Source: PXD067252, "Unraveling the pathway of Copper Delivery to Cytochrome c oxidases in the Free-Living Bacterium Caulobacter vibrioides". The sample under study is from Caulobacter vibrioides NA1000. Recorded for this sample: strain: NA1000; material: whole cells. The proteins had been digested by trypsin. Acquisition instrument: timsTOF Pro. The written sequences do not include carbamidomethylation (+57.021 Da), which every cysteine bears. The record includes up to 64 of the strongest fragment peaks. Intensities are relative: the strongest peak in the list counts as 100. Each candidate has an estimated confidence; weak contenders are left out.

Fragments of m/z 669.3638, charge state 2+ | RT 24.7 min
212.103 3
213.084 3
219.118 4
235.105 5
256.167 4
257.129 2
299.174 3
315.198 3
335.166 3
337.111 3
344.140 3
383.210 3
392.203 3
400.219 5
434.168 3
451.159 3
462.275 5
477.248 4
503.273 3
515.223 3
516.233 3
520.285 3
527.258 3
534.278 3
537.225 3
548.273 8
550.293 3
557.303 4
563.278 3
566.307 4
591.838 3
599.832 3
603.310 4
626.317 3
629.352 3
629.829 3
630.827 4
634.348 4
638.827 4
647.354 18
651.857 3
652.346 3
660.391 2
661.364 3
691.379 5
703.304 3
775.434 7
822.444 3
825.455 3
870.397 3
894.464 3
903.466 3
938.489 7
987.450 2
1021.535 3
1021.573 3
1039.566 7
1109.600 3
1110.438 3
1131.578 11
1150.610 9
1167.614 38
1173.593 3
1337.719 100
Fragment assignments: 477.248 is y4; 548.273 is y5; 647.354 is y6; 775.434 is y7; 1039.566 is y9; 520.285 is y9++; 1167.614 is y10; 299.174 is b3; 400.219 is b4; 563.278 is b5; 691.379 is b6; 503.273 is b10++; 629.352 is y6-H2O; 1021.535 is y9-H2O; 1150.610 is y10-NH3; 1173.593 is b11-H2O; 1337.719 is p; 462.275 is int(YKVA)
Top candidate: AVQTYKVAGSWK (firm)
PTMs: none; Bonds covered: 8 of 11; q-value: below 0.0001; From protein: TonB-dependent receptor (CCNA_02910, A0A0H3CBS1); Taxon: Caulobacter vibrioides; Measured neutral mass: 1336.713 Da